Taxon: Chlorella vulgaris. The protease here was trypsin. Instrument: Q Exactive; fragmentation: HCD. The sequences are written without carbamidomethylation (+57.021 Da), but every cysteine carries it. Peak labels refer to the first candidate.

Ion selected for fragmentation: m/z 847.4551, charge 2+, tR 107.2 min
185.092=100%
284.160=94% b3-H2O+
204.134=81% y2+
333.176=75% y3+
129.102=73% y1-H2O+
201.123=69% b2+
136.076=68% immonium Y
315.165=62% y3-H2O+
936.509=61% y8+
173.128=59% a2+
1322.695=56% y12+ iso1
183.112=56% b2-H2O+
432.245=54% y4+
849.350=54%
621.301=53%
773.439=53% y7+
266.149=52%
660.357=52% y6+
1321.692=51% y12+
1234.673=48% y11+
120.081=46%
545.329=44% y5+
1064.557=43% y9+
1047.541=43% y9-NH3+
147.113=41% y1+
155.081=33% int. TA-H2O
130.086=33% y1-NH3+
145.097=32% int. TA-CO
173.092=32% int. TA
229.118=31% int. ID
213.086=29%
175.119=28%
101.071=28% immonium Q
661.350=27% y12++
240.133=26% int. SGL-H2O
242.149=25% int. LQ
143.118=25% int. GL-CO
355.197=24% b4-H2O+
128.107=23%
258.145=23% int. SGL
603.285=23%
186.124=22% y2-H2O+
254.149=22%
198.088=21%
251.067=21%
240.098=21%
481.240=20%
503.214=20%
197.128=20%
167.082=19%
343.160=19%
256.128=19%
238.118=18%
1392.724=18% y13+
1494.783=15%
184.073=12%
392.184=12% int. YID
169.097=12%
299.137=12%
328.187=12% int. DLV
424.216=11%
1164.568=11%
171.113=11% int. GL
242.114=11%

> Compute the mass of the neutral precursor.
It is 1692.896 Da, since (m/z − 1.00728) × 2 gives that value.

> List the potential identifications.
VTTASGLQYIDLVEGK 0.99

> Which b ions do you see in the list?
b2.

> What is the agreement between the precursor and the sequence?
The theoretical m/z is 847.4540, which gives an error of +1.3 ppm.

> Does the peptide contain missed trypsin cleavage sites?
The peptide contains none.

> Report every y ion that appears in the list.
y1, y2, y3, y4, y5, y6, y7, y8, y9, y11, y12 and y13.